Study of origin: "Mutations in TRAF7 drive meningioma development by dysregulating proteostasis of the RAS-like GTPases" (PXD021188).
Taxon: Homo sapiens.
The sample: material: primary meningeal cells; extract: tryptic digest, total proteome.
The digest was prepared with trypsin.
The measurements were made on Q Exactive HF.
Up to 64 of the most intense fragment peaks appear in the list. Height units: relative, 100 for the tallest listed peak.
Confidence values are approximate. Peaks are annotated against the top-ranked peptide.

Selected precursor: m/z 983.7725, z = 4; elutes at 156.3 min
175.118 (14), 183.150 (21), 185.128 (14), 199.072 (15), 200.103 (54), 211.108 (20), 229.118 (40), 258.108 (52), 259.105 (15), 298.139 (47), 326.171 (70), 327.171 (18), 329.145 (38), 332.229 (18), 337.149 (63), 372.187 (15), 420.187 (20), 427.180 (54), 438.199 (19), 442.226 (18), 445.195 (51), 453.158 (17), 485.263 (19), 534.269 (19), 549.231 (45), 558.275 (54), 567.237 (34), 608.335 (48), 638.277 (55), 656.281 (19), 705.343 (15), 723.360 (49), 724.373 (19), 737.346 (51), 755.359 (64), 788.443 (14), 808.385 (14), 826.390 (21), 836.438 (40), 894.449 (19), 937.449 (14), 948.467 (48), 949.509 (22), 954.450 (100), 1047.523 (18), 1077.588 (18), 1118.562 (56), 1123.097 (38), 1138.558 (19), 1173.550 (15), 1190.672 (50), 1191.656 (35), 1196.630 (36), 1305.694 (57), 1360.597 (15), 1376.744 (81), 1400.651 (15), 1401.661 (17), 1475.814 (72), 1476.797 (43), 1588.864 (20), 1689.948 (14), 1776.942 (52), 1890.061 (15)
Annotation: 185.128 LA internal; 200.103 AQ internal; 229.118 DL internal; 258.108 QE internal; 327.171 a3; 329.145 AQE internal; 332.229 y3; 337.149 b3-H2O; 372.187 NSGL internal; 438.199 b4-H2O; 442.226 LAQE internal; 567.237 b5-H2O; 608.335 y5; 638.277 b6-H2O; 656.281 b6; 705.343 y6-H2O; 723.360 y6; 737.346 b7-H2O; 755.359 b7; 808.385 b8-H2O; 826.390 b8; 836.438 y7; 954.450 b9; 1077.588 y9; 1138.558 b11; 1190.672 y10; 1305.694 y11; 1376.744 y12; 1475.814 y13; 1588.864 y14; 1689.948 y15; 1776.942 y16; 1890.061 y17
Hits: {"EPQTEAVAQLAQELYNSGLLSTLVADLQLIDFEGKK": "firm"}
Mods: none
Explained intensity: 58%
Bonds covered: 18 of 35
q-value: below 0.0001
From protein: Calcium-binding protein 39 (CAB39, Q9Y376)
Order not shown by the fragments: E1-A6, L10-A11, Q12-L19, Q28-L29, F32-E33, G34-K36